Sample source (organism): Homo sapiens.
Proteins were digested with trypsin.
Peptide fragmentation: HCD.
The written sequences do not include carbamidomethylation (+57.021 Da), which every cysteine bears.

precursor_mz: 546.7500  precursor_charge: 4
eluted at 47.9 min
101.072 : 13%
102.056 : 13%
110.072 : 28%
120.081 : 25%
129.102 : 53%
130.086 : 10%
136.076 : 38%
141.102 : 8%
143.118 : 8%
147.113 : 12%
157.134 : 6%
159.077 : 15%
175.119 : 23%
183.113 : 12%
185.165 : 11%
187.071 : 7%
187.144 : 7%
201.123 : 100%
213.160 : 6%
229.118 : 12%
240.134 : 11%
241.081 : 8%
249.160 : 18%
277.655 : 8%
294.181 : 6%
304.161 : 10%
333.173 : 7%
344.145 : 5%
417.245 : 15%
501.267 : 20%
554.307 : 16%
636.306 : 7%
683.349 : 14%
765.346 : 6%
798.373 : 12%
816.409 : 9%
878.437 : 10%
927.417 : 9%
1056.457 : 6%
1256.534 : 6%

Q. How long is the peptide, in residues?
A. It contains 18 residues.

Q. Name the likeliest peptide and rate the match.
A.
1. DLDAQEKQAEEEDEHLER (confidence 0.99)

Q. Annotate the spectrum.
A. {"Imm-Q": 101.072, "Imm-E": 102.056, "Imm-H": 110.072, "internal-DA-CO": 159.077, "y1": 175.119, "internal-DA": 187.071, "a2": 201.123, "b2": 229.118, "y4^2": 277.655, "y2": 304.161, "y5-H2O^2": 333.173, "b3": 344.145, "y3": 417.245, "y4": 554.307, "y5": 683.349, "y6": 798.373, "y7": 927.417, "y8": 1056.457, "y10": 1256.534}

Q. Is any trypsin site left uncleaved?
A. The count is 1, after K7.

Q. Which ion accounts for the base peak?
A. m/z 201.123 represents a2, namely the first 2 residues (DL), charge 1+, minus CO.